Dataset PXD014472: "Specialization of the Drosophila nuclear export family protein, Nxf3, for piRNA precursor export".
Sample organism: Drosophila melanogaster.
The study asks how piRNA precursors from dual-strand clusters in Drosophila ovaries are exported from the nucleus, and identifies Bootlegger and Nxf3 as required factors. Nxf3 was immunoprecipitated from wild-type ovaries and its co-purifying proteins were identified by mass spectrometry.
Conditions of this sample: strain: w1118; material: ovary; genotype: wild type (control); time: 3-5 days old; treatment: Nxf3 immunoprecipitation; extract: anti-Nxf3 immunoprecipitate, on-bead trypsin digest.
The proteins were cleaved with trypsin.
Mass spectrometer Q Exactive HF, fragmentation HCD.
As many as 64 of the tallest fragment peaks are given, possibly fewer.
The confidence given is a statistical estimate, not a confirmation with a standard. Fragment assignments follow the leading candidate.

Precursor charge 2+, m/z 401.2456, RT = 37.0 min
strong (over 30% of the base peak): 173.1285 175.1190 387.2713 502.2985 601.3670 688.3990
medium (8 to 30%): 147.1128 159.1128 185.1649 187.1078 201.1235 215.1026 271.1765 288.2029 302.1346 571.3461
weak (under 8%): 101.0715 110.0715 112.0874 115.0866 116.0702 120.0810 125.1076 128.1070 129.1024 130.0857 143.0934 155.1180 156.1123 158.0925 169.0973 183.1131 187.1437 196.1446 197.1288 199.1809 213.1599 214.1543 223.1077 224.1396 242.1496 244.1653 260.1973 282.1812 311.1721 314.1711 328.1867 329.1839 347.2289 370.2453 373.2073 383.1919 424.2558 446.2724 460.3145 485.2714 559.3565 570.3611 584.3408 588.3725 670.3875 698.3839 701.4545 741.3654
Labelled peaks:
175.12: y1
288.20: y2
387.27: y3
502.30: y4
601.37: y5
688.40: y6
201.12: b2
158.09: y1-17
271.18: y2-17
370.25: y3-17
485.27: y4-17
584.34: y5-17
670.39: y6-18
183.11: b2-18
282.18: b3-18
173.13: a2
159.11: int SV-28
169.10: int SV-18
185.16: int VI-28
187.11: int SV
213.16: int VI
215.10: int VD
302.13: int SVD
314.17: int VDV
328.19: int DVI
112.09: Imm-R-17
Proposed peptides: {"LSVDVIR": "very high, 99%"}
Modifications: none
Molecular formula: C35H64N10O11
Calculated mass: 800.4756 Da
Intensity explained: 79%
Bond coverage: 6 of 6
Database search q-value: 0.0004
Protein: LD14924p (Nxf3, Q8IQK4)
Measured neutral mass: 800.477 Da